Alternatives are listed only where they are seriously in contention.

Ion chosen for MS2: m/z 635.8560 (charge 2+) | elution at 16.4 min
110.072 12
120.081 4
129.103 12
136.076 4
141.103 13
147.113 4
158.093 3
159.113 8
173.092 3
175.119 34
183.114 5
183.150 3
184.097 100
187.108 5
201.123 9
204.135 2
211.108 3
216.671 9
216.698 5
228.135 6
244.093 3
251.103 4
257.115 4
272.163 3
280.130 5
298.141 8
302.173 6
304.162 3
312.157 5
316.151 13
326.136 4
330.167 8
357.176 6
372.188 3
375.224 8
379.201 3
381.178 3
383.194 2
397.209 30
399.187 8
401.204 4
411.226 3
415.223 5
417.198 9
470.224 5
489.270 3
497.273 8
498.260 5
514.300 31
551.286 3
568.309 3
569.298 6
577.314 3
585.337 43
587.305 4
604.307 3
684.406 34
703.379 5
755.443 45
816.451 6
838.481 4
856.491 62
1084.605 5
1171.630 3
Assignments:
158.093: y1-NH3
159.113: a2
173.092: internal-TA
175.119: y1
187.108: b2
272.163: internal-TAV
298.141: internal-SK(succ)-H2O
302.173: internal-K(succ)T-CO
304.162: y2
312.157: internal-K(succ)T-H2O
316.151: internal-SK(succ)
330.167: internal-K(succ)T
383.194: internal-K(succ)TA-H2O
397.209: b3-H2O
399.187: internal-SK(succ)T-H2O
401.204: internal-K(succ)TA
411.226: internal-APIE
415.223: b3
417.198: internal-SK(succ)T
497.273: y4-NH3
498.260: b4-H2O
514.300: y4
568.309: y5-NH3
569.298: b5-H2O
577.314: y10-H2O^2
585.337: y5
587.305: b5
684.406: y6
755.443: y7
838.481: y8-H2O
856.491: y8
1084.605: y9
1171.630: y10
Candidate: VSK(succ)TAVAPIER
Probability correct: 0.90
Modified residues: succinylation on K3
Chemical formula: C55H95N15O19
Monoisotopic mass: 1269.6929 Da
Mass error: +3.6 ppm
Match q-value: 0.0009
Neutral mass: 1269.697 Da
Order taken from the database: P8-I9

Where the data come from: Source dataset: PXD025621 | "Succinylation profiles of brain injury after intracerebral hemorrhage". The sample was sourced from Mus musculus. Brain tissue lysed in urea buffer with nicotinamide and trichostatin A, trypsin-digested, succinyllysine peptides enriched with antibody beads, C18 ZipTip desalting; EASY-nLC 1200 reverse-phase gradient, Q Exactive HF(-X) data-dependent HCD, label-free quantification. Sample conditions: strain: C57BL/6; material: brain tissue; treatment: sham (saline injection); time: 3 days after surgery; extract: succinyllysine-enriched peptides. Protease used: trypsin. Fragmentation by HCD; spectra measured on Q Exactive HF.